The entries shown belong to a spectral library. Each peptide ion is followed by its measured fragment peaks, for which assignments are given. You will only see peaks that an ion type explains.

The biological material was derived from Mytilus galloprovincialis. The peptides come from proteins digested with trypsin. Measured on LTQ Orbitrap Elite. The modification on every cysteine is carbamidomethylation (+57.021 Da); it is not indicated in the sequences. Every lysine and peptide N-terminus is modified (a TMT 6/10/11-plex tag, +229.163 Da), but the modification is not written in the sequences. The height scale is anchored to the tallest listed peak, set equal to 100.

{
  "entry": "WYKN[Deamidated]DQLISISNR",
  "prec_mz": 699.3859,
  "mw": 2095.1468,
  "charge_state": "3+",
  "productMz": [1294.677, 1160.576, 1045.554, 930.532, 689.392, 576.308, 526.298, 416.247, 388.253, 376.192, 272.134, 230.169, 175.118, 158.091, 136.075],
  "abundance": [13, 11, 27, 22, 6, 13, 10, 9, 7, 4, 4, 100, 26, 4, 10],
  "label": ["b6", "y10", "y9", "y8", "y6", "y5", "b4++", "b1", "a1", "y3", "y2-NH3", "cleaved tag", "y1", "y1-NH3", "Y immonium"]
}
P(correct): 99%